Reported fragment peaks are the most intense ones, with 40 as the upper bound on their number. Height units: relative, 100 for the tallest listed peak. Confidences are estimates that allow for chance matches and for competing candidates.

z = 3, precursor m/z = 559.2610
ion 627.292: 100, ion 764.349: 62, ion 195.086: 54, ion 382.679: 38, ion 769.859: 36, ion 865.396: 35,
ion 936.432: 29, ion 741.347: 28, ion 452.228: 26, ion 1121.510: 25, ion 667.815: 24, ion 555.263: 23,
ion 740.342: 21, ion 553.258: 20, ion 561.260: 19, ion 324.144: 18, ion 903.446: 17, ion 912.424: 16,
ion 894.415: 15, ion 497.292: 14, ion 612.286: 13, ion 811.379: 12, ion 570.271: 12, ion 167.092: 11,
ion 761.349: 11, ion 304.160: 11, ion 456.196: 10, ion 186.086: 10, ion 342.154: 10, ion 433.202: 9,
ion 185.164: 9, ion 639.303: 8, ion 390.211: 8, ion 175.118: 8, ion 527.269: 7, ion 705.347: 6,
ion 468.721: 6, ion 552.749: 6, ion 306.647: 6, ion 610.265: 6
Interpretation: HGFGGVGQATHGQH[Oxidation]NR - likely, 70%; another sequence or form - unlikely, 30%
Observed mass: 1674.761 Da
Assignments: 627.292 = y5 | 764.349 = y6 | 195.086 = b2 | 382.679 = y6^2 | 769.859 = y15^2 | 865.396 = y7 | 936.432 = y8 | 741.347 = y14^2 | 1121.510 = y10 | 667.815 = y13^2 | 555.263 = b6 | 740.342 = b8 | 553.258 = parent-H2O^3 | 561.260 = y10^2 | 324.144 = b3-H2O | 912.424 = b10 | 894.415 = b10-H2O | 612.286 = b7 | 811.379 = b9 | 570.271 = y4 | 167.092 = a2 | 761.349 = y15-NH3^2 | 456.196 = b5 | 186.086 = internal GQ | 342.154 = b3 | 433.202 = y7^2 | 639.303 = y12^2 | 175.118 = y1 | 527.269 = a6 | 468.721 = y8^2 | 552.749 = y10-NH3^2 | 306.647 = b7^2 | 610.265 = y5-NH3

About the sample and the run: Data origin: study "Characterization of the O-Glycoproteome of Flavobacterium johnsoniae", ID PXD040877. organism=Flavobacterium johnsoniae UW101. Proteins were proteolysed with trypsin. Acquisition was done on Orbitrap Fusion Lumos.